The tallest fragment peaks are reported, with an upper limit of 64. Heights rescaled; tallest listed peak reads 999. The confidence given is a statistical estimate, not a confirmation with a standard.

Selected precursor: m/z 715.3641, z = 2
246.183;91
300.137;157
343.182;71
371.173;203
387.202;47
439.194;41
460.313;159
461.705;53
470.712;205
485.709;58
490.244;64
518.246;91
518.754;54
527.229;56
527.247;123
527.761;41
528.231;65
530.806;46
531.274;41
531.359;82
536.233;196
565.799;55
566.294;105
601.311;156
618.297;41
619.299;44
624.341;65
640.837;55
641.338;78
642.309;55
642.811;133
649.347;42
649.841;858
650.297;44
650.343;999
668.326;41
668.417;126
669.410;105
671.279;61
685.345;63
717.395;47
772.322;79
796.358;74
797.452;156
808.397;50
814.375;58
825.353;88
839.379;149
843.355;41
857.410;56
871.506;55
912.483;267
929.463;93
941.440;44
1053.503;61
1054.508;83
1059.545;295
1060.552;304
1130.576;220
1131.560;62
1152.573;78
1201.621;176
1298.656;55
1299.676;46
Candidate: MPAAFDEHATIVK
Probability: 0.99
Competing matches: none in contention
Molecular formula: C64H100N16O19S | Theoretical neutral mass: 1428.7071 Da | Precursor mass error: +4.6 ppm | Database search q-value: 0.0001
Peak identities: y2 (246.183), b3 (300.137), a4 (343.182), b4 (371.173), internal PAAF (387.202), internal EHAT (439.194), y4 (460.313), b9(2+) (485.709), b5 (518.246), b10-18(2+) (527.229), y5 (531.359), b10(2+) (536.233), y10(2+) (565.799), y11(2+) (601.311), y12-18(2+) (640.837), y12-17(2+) (641.338), b12(2+) (642.309), y12(2+) (649.841), y12(2+)+i (650.343), y6 (668.417), y7 (797.452), y8 (912.483), y9 (1059.545), y9+i (1060.552), y10 (1130.576), y11 (1201.621), y12 (1298.656)

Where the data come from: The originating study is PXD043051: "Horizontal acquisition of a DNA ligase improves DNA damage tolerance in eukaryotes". The sample was taken from Adineta vaga. Sample conditions: material: whole animal soluble protein extract. The protease used was trypsin. Spectrometer: timsTOF Pro.